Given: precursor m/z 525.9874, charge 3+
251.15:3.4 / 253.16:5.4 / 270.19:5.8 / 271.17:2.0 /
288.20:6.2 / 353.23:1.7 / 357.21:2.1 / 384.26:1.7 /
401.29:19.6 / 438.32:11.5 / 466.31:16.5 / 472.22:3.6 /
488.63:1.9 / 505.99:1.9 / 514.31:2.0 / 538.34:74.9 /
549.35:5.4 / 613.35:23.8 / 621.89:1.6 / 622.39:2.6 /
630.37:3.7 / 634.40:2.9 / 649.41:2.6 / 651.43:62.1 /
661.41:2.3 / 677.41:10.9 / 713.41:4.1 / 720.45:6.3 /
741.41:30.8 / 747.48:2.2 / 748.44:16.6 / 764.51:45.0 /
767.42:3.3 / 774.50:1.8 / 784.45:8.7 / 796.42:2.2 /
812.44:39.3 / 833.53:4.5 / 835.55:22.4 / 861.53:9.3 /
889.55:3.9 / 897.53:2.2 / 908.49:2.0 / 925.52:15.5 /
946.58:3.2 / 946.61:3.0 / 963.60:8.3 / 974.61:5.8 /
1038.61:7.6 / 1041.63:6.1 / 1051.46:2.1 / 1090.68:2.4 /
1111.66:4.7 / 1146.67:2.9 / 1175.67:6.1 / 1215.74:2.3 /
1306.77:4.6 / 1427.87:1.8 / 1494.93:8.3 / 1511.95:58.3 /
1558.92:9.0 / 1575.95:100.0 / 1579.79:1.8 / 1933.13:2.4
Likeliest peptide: IRPVM(ox)QALLHIIR
How sure: confident, 99%
Formula: C71H126N22O16S | Share of listed intensity explained: 81% | Bond coverage: 9 of 12 | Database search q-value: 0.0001 | Organism: Mus musculus | Precursor neutral mass: 1574.940 Da | Order taken from the database: I1-R2, P3-V4, I12-R13
Matched peaks:
| m/z | ion |
|---|---|
| 1575.95 | precursor |
| 538.34 | y4 |
| 651.43 | y5 |
| 764.51 | y6 |
| 812.44 | b7 |
| 741.41 | b6 |
| 613.35 | b5 |
| 835.55 | y7 |
| 401.29 | y3 |
| 748.44 | b7-CH4SO |
| 466.31 | b4 |
| 925.52 | b8 |
| 438.32 | a4 |
| 677.41 | b6-CH4SO |
| 861.53 | b8-CH4SO |
| 784.45 | a7 |
| 963.60 | y8 |
| 1038.61 | b9 |
| 288.20 | y2 |
| 1175.67 | b10 |
| 270.19 | b2 |
| 974.61 | b9-CH4SO |
| 549.35 | b5-CH4SO |
| 253.16 | b2-NH3 |
| 1111.66 | b10-CH4SO |
| 1306.77 | y11 |
| 713.41 | a6 |
| 472.22 | int PVM(ox)Q |
| 251.15 | int LH |
| 946.58 | y8-NH3 |
| 634.40 | y5-NH3 |
| 747.48 | y6-NH3 |
| 897.53 | a8 |
| 908.49 | b8-NH3 |
| 271.17 | y2-NH3 |
| 353.23 | int RPV |
| 384.26 | y3-NH3 |

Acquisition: Biological source: Mus musculus. Experimental condition: treatment: proximity-dependent biotinylation of Lima1 interactors; extract: anti-biotin antibody enrichment of biotinylated peptides. Digested with trypsin. Spectra from timsTOF Pro. These are deconvoluted peaks, so an ion of higher charge, the precursor included, can appear at its 1+ m/z.